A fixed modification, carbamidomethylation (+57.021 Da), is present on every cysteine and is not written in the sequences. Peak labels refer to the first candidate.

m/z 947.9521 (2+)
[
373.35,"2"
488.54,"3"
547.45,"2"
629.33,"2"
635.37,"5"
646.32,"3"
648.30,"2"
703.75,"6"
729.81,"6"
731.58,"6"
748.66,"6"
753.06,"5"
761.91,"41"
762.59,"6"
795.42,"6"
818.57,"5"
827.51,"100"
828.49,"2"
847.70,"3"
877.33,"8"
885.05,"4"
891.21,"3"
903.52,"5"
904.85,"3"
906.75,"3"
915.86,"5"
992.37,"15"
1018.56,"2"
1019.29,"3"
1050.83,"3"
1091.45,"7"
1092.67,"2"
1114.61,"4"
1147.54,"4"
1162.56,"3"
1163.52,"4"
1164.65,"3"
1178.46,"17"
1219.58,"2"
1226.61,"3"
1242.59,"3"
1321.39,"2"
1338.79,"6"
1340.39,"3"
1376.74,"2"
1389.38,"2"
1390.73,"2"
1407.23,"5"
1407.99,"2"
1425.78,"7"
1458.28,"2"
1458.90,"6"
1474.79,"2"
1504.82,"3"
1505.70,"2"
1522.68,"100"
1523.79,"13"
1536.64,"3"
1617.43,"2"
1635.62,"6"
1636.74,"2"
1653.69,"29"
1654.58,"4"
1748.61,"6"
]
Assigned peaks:
y5+ 635.37
y7+ +EL 877.33
y8+ +D 992.37
y9+ +V 1091.45
y10+ +S 1178.46
y12+ +SC 1425.78
y13+ +P 1522.68
y13++ 761.91
y14+ +M 1653.69
y14++ 827.51
b8+ 903.52
b10+ +DE 1147.54
b13+ +LM(+15.99)E 1536.64
b15+ +VI 1748.61
b11-H2O+ 1242.59
b12-H2O+ 1389.38
y13+ isotope 1523.79
y14+ isotope 1654.58
Sequence: IQMPSCSVDELM(+15.99)EVIK
Chance of being right: 99%
Other possibilities: n/a
Modifications: oxidation on M12 | Chemical formula: C79H135N19O28S3 | Theoretical neutral mass: 1893.8886 Da | Intensity explained: 70% | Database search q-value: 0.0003 | Organism: Bacillus subtilis | Neutral mass: 1893.890 Da | Order taken from the database: I1-Q2, S5-C6, M12-E13, V14-I15

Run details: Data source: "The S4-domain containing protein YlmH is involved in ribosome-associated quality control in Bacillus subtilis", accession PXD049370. Derived from Bacillus subtilis subsp. subtilis str. 168. Sample details: strain: 168; material: cells; medium: LB; extract: anti-FLAG affinity pull-down, in-gel tryptic digest. The peptides result from digestion with trypsin. The experiment used Q Exactive Plus as its mass spectrometer. The fragment scans are low resolution (about ±0.5 m/z).